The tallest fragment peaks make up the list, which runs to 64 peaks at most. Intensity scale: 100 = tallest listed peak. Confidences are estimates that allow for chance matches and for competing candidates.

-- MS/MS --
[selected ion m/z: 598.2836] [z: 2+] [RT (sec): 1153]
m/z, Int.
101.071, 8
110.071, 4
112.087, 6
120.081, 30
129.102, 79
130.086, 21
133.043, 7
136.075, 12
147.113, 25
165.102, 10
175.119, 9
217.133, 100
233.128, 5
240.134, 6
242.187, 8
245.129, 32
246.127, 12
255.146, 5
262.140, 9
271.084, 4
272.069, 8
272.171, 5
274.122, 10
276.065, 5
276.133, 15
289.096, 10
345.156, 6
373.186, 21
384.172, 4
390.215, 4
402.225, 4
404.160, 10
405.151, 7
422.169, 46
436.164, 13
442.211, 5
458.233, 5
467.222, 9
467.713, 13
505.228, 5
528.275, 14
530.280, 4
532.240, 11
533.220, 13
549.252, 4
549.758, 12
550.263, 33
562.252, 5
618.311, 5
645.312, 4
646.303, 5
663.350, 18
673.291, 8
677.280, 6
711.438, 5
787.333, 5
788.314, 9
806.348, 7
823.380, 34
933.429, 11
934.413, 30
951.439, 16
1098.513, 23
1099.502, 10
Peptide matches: {"PFQC[Carbamidomethyl]LKC[Carbamidomethyl]DK": "99%"}
Modifications: carbamidomethylation on C4 and carbamidomethylation on C7
Elemental formula: C51H82N14O15S2
Calculated mass: 1194.5526 Da
Matched intensity: 75%
Bond coverage: 8 of 8
Fragment assignments: 147.113 [y1], 262.140 [y2], 422.169 [y3], 550.263 [y4], 663.350 [y5], 823.380 [y6], 951.439 [y7], 1098.513 [y8], 549.758 [y8^2], 245.129 [b2], 373.186 [b3], 533.220 [b4], 646.303 [b5], 467.713 [b7^2], 129.102 [y1-H2O], 130.086 [y1-NH3], 404.160 [y3-H2O], 806.348 [y6-NH3], 933.429 [y7-H2O], 467.222 [y7-H2O^2], 217.133 [a2], 618.311 [a5], 242.187 [int LK], 246.127 [int C[Carbamidomethyl]L-CO], 274.122 [int C[Carbamidomethyl]L], 276.065 [int C[Carbamidomethyl]D], 276.133 [int FQ], 289.096 [int QC[Carbamidomethyl]], 436.164 [int FQC[Carbamidomethyl]], 549.252 [int FQC[Carbamidomethyl]L], 562.252 [int C[Carbamidomethyl]LKC[Carbamidomethyl]], 101.071 [imm(Q)], 120.081 [imm(F)], 133.043 [imm(C(cam))]

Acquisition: Conditions of this sample: run type: standard. The technique used to fragment the peptides was HCD. The sample consists of synthetic peptides.